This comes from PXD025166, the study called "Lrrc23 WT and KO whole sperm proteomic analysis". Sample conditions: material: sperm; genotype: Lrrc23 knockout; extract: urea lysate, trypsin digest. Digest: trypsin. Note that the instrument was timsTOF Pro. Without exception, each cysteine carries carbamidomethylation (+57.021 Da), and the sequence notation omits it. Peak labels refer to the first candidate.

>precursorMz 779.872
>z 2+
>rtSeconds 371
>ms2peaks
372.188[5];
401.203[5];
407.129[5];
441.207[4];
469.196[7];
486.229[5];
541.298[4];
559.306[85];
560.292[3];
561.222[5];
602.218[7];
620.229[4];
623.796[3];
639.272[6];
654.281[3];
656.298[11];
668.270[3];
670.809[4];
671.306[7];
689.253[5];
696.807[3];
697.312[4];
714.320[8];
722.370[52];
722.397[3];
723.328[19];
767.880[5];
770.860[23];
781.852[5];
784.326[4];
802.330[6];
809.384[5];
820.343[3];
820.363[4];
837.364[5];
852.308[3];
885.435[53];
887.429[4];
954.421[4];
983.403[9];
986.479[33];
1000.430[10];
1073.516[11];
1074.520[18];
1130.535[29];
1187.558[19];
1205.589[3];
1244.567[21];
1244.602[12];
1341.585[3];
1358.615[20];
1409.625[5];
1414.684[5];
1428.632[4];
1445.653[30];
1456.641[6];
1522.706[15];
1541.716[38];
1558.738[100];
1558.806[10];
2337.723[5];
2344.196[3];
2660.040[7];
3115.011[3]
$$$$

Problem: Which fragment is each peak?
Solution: 559.306 (y5); 722.370 (y6 +Y); 885.435 (y7 +Y); 986.479 (y8 +T); 1073.516 (y9 +S); 1130.535 (y10 +G); 1187.558 (y11 +G); 1244.567 (y12 +G); 1358.615 (y13 +N); 1445.653 (y14 +S); 723.328 (y14 2+); 372.188 (b4); 486.229 (b6 +GG); 837.364 (b9 +STY); 1000.430 (b10 +Y); 541.298 (y5-H2O); 1341.585 (y13-NH3); 670.809 (y13-H2O 2+); 671.306 (y13-NH3 2+); 1428.632 (y14-NH3); 714.320 (y14-H2O 2+); 469.196 (b6-NH3); 656.298 (b8-H2O); 820.343 (b9-NH3); 983.403 (b10-NH3); 770.860 (prec-H2O 2+); 1558.738 (prec)

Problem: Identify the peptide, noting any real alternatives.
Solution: ISNGGGSTYYPDTVK (confidence 0.99)

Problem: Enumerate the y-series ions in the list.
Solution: y5, y6, y7, y8, y9, y10, y11, y12, y13 and y14.

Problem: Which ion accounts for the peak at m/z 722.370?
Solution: m/z: 722.370 | Ion: y6 | Description: the last 6 residues (YPDTVK), charge 1+